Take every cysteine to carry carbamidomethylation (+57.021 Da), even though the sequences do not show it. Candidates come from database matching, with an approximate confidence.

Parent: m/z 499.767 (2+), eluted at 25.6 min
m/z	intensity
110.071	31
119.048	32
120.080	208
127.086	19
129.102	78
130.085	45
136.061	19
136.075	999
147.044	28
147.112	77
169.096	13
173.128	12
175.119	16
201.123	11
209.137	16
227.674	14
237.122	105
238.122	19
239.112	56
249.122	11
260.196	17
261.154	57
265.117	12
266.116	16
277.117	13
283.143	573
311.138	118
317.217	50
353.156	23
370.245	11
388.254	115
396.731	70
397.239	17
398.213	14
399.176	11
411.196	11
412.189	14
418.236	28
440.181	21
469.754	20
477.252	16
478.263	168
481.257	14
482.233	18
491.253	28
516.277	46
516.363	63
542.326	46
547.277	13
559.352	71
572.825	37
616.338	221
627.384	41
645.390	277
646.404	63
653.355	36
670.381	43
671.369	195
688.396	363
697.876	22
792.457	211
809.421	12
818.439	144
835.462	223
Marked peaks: 147.112: y1; 260.196: y2; 317.217: y3; 388.254: y4; 559.352: y5; 688.396: y6; 835.462: y7; 418.236: y7 2+; 311.138: b2; 440.181: b3; 129.102: y1-H2O; 130.085: y1-NH3; 370.245: y4-H2O; 542.326: y5-NH3; 670.381: y6-H2O; 671.369: y6-NH3; 818.439: y7-NH3; 283.143: a2; 412.189: a3; 491.253: precursor-NH3 2+; 249.122: FE-CO internal; 277.117: FE internal; 120.080: immonium F; 136.075: immonium Y
Proposed peptide: YFEK[+43.0058]AGLK
ID confidence: 90%
Modified residues: carbamylation on K4 | Chemical formula: C47H71N11O13 | Calculated monoisotopic mass: 997.5233 Da | Bond coverage: 7 of 7 | Measured neutral mass: 997.519 Da

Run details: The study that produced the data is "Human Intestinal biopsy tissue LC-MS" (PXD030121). Sample from Homo sapiens. Sample conditions: material: colon biopsy tissue; clinical group: severe ulcerative colitis; treatment: none (no infliximab history). Digestion of the proteins employed trypsin. Recorded with HCD fragmentation (instrument: Orbitrap Exploris 480).